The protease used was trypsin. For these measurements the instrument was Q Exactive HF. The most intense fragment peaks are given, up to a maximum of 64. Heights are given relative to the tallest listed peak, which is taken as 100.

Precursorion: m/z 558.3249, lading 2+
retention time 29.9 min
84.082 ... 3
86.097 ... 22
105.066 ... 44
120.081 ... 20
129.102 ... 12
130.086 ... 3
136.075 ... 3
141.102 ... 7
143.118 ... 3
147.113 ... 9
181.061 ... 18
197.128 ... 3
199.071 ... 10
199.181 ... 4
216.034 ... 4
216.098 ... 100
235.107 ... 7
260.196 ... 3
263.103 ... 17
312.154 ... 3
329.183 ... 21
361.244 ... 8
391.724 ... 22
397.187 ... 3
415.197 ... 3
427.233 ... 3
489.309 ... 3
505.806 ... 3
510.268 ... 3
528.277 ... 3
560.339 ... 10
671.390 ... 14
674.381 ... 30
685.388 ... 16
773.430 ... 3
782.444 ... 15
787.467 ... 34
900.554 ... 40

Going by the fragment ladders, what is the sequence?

For precursor m/z 558.3249 and charge 2+: neutral mass 1114.635 Da.

y series, C-terminal end first, starting from the mass of water plus a proton (19.018):
y1 147.113: +128.095 = K
y2 260.196: +113.083 = L/I
y3 361.244: +101.048 = T
y4 489.309: +128.065 = Q
y5 560.339: +71.030 = A
y6 674.381: +114.042 = N
y7 787.467: +113.086 = L/I
y8 900.554: +113.087 = L/I
The gap from the last y ion to the whole peptide (MH+) is 215.09, which corresponds to possibly N + T, or Q + S (order not shown)

In the b series, reading runs from the N-terminus and begins at a proton (1.007):
b2 216.098: +215.091 = possibly N + T, or Q + S (order not shown)
b3 329.183: +113.085 = L/I

Partial sequence: [215.091]LLNAQTLK. Any L could be I.

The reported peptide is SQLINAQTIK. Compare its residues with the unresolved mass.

Gap 215.091 -> SQ (215.091)
The peptide's calculated mass is 1114.635 Da.

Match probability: 99%
Fragment annotation: y1 at 147.113; y2 at 260.196; y3 at 361.244; y4 at 489.309; y5 at 560.339; y6 at 674.381; y7 at 787.467; y8 at 900.554; b2 at 216.098; b3 at 329.183; y1-H2O at 129.102; y1-NH3 at 130.086; y9-H2O²⁺ at 505.806; b2-NH3 at 199.071; b3-NH3 at 312.154; int(INAQ) at 427.233; imm K-NH3 at 84.082; imm L/I at 86.097